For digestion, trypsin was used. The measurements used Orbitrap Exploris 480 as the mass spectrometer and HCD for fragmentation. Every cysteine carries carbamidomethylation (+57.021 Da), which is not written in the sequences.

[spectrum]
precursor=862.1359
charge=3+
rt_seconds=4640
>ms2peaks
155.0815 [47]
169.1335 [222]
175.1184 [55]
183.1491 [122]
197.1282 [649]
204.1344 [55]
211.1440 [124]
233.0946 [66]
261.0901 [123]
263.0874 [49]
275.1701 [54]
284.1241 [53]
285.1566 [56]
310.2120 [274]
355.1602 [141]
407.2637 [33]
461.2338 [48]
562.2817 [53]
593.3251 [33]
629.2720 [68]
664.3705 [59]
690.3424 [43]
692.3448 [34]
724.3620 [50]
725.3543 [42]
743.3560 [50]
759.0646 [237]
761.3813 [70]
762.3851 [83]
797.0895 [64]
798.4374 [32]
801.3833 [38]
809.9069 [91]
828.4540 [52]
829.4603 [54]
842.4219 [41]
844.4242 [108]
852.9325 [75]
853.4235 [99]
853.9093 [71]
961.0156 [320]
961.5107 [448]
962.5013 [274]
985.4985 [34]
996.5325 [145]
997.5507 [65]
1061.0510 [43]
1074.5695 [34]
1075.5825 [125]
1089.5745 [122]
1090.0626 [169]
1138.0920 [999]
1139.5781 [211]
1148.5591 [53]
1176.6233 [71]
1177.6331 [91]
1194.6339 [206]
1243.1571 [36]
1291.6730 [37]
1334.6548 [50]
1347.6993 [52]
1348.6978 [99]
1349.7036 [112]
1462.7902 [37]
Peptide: VPLPGEAPQTSARPAAAAAPIEQSVR (prob. 0.75); or VPLPGEAPQTSARPAAAAAPLEQSVR (prob. 0.15)
Neutral mass: 2583.386 Da
Peak annotations, taking the likeliest candidate: y23++ = 1138.0920, b2 = 197.1282, y19++ 13C = 961.5107, y19++ = 961.0156, b3 = 310.2120, y23+++ = 759.0646, a2 = 169.1335, y24++ = 1194.6339, y20++ = 996.5325, int. PGEA = 355.1602, int. PL = 211.1440, int. PL-CO = 183.1491, y22++ = 1089.5745, b7 = 664.3705, int. AAAA = 285.1566, y1 = 175.1184, y7 13C = 829.4603, int. PGE = 284.1241, y7 = 828.4540, int. PG = 155.0815, y21++ = 1061.0510, y25++ = 1243.1571, b6 = 593.3251, b4 = 407.2637